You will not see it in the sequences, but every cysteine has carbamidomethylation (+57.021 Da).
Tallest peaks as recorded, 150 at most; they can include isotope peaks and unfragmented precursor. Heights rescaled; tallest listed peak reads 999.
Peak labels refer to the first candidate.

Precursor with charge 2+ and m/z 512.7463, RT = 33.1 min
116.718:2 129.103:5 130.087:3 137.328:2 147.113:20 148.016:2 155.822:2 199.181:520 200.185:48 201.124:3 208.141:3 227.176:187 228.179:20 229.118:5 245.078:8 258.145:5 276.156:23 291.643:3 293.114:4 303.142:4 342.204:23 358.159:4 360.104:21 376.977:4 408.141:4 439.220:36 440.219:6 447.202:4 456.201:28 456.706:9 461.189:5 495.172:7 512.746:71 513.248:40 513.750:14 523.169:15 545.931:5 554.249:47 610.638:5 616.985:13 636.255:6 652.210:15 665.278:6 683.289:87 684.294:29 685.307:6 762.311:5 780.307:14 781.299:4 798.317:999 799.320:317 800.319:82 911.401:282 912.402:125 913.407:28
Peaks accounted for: y1-H2O at 129.103, y1-NH3 at 130.087, y1 at 147.113, a2 at 199.181, a2 iso1 at 200.185, internal LD-CO at 201.124, b2 at 227.176, b2 iso1 at 228.179, internal LD at 229.118, internal DE at 245.078, y2-H2O at 258.145, y2 at 276.156, internal YE at 293.114, b3 at 342.204, internal LDE at 358.159, internal DED at 360.104, internal EDY at 408.141, y3 at 439.220, y3 iso1 at 440.219, y7-H2O 2+ at 447.202, y7 2+ at 456.201, y7 2+ iso1 at 456.706, precursor 2+ at 512.746, precursor 2+ iso1 at 513.248, precursor 2+ iso2 at 513.750, internal DEDY at 523.169, y4 at 554.249, y5-H2O at 665.278, y5 at 683.289, y5 iso1 at 684.294, y6-H2O at 780.307, y6 at 798.317, y6 iso1 at 799.320, y6 iso2 at 800.319, y7 at 911.401, y7 iso1 at 912.402, y7 iso2 at 913.407
Candidates: {"LLDEDYEK": "99%"}
Mods: none
Molecular formula: C45H69N9O18
Theoretical neutral mass: 1023.4761 Da
Share of listed intensity explained: 97%
Bond coverage: 7 of 7
Protein match: Signal-transducing adaptor protein 2 (STAP2, Q9UGK3)
Organism: Homo sapiens
Measured neutral mass: 1023.478 Da
Residues the ladder does not order: none

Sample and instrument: organism=Homo sapiens. Fragmentation method: HCD.